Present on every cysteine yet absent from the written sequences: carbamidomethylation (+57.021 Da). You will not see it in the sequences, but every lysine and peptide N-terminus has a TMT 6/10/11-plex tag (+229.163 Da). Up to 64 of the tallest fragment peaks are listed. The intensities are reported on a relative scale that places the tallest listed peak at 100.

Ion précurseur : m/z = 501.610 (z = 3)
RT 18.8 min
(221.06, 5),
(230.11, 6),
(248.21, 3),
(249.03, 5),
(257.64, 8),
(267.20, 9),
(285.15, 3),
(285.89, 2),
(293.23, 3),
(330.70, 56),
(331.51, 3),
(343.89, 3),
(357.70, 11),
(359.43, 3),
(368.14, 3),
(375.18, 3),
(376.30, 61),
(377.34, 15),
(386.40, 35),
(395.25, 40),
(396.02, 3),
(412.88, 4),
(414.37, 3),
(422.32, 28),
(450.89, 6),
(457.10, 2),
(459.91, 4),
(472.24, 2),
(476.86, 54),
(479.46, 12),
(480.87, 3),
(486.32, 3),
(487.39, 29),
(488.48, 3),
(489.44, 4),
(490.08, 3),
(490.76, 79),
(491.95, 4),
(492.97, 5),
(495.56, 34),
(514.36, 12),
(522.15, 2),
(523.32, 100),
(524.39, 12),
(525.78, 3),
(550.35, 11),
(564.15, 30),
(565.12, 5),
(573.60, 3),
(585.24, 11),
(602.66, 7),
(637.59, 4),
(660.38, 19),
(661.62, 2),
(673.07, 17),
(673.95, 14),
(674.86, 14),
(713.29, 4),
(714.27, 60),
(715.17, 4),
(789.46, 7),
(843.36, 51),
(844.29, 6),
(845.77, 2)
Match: FHAEEHFK
Assignment confidence: firm
Mods: only the fixed ones | Molecular formula: C65[13C]8H105N15[15N]2O17 | Bonds covered: 6 of 7 | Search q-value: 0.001 | Protein match: Zinc finger ZZ-type and EF-hand domain-containing protein 1 (Zzef1, Q5SSH7) | Position in protein: 611-618 | Neutral mass: 1501.808 Da | Residues the ladder does not order: F1-H2
Fragment ions: 257.64 is b2++ | 330.70 is y6+++ or y3++ | 357.70 is b4++ | 376.30 is y1+ | 395.25 is y4++ | 422.32 is b5++ | 459.91 is y5++ | 490.76 is b6++ | 514.36 is b2+ | 523.32 is y2+ | 524.39 is y2+ iso1 | 564.15 is y7++ or b7++ | 585.24 is b3+ | 660.38 is y3+ | 714.27 is b4+ | 715.17 is b4+ iso1 | 789.46 is y4+ | 843.36 is b5+ | 844.29 is b5+ iso1

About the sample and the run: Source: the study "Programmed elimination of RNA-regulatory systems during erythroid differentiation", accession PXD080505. The study covers Homo sapiens and Mus musculus. Conditions of this sample: material: sorted blood reticulocytes; method: TMT multiplexed, SPS-MS3 with FAIMS; fraction: BPRP fraction 05. Digestion protease: trypsin. Fragmented by CID. MS2 resolution: low (0.5 m/z tolerance).